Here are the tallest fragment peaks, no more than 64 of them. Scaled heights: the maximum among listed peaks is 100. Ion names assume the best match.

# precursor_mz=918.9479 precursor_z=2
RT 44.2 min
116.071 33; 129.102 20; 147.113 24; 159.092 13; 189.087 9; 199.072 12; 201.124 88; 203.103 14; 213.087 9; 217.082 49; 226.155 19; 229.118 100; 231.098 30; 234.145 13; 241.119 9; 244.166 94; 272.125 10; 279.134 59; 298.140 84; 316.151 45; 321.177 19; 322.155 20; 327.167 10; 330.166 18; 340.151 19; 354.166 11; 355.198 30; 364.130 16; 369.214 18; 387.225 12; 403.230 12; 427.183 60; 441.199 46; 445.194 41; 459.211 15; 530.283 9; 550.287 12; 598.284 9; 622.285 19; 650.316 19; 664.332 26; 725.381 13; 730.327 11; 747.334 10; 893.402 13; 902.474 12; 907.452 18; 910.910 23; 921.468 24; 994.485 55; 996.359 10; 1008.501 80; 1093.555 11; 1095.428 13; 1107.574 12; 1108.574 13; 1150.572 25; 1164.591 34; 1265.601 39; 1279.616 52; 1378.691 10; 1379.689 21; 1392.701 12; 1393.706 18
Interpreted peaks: y1 +K 147.113, y2 +P 244.166, y5 +NYE 650.316, y8 +GTV 907.452, y9 +S 994.485, y10 +I 1107.574, y11 +G 1164.591, y12 +D 1279.616, y13 +I 1392.701, b2 +DL 229.118, b3 +S 316.151, b4 +E 445.194, b7 +IDG 730.327, y1-H2O 129.102, y2-H2O 226.155, y3-H2O 355.198, b3-H2O 298.140, b4-H2O 427.183, a2 201.124, internal SE-CO 189.087, internal SE-H2O 199.072, internal SE 217.082, internal LSE 330.166, y10 M+1 1108.574, y13 M+1 1393.706
Top candidate: DLSEIDGISGTVNYEPK (secure)
Monoisotopic mass: 1835.8789 Da
Share of listed intensity explained: 55%
Cleavages seen: 11 of 16
Species: Prevotella intermedia
Observed mass: 1835.881 Da
Order not fixed by the main ion series: D1-L2, G10-V12, N13-E15

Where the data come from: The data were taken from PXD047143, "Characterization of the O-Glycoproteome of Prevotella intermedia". Organism: Prevotella intermedia ATCC 25611 = DSM 20706. Conditions of this sample: strain: ATCC 25611. Cleaved with trypsin. Run on Orbitrap Fusion Lumos.